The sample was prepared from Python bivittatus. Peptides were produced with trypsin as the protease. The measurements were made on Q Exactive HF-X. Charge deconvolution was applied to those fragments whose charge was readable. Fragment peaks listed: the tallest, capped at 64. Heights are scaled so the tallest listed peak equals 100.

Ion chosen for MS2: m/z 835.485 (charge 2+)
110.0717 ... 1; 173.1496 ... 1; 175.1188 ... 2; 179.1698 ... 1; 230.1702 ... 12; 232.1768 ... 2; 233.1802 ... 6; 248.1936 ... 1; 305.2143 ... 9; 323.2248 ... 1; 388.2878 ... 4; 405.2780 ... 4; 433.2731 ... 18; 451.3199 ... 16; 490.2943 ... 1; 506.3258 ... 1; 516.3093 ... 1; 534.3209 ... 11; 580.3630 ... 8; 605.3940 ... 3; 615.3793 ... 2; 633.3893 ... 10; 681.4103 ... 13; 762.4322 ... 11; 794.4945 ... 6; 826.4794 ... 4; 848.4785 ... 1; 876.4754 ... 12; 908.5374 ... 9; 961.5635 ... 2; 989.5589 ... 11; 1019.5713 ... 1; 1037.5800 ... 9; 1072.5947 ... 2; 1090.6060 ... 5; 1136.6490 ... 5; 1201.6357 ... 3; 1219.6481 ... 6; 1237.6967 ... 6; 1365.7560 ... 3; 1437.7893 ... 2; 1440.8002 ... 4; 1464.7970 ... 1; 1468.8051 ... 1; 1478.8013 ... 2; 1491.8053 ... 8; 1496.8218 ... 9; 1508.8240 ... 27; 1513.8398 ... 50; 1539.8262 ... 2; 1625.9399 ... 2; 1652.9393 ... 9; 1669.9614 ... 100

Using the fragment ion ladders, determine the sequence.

At charge 2+, a precursor m/z of 835.485 gives a neutral mass of 1668.955 Da.

y ladder (C-terminus first), start = water + proton (19.018):
y1 451.3199: +432.3021 = K(+304.21)
y2 580.3630: +129.0431 = E
y3 681.4103: +101.0473 = T
y4 794.4945: +113.0842 = L/I
y5 908.5374: +114.0429 = N
y6 1037.5800: +129.0426 = E
y7 1136.6490: +99.0690 = V
y8 1237.6967: +101.0477 = T
Step from the final y ion to the whole peptide (MH+): 432.27 = Q with the terminal +304.21

The b series goes from the N-terminus, and its starting value is a proton (1.007):
b1 433.2731: +432.2658 = Q with the terminal +304.21
b2 534.3209: +101.0478 = T
b3 633.3893: +99.0684 = V
b4 762.4322: +129.0429 = E
b5 876.4754: +114.0432 = N
b6 989.5589: +113.0835 = L/I
b7 1090.6060: +101.0471 = T
b8 1219.6481: +129.0421 = E
(MH+ - H2O) less the final b ion: 432.30 = K(+304.21)

The peptide in the match is (tmtpro)-QTVENLTEK(tmtpro), at 1668.954 Da by calculation. These steps cannot tell L from I.

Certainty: 0.99
Peak labels: parent (1669.9614); b1 (433.2731); y1 (451.3199); y3 (681.4103); b5 (876.4754); b6 (989.5589); b2 (534.3209); b4 (762.4322); b3 (633.3893); tag ion (305.2143); y6 (1037.5800); y5 (908.5374); y2 (580.3630); b8 (1219.6481); y8 (1237.6967); y4 (794.4945); b7 (1090.6060); y7 (1136.6490); a1 (405.2780); parent-H2O²⁺ (826.4794); a3 (605.3940); b8-H2O (1201.6357); a6 (961.5635); b7-H2O (1072.5947); b3-H2O (615.3793); a2 (506.3258); a5 (848.4785); y6-H2O (1019.5713); b2-H2O (516.3093)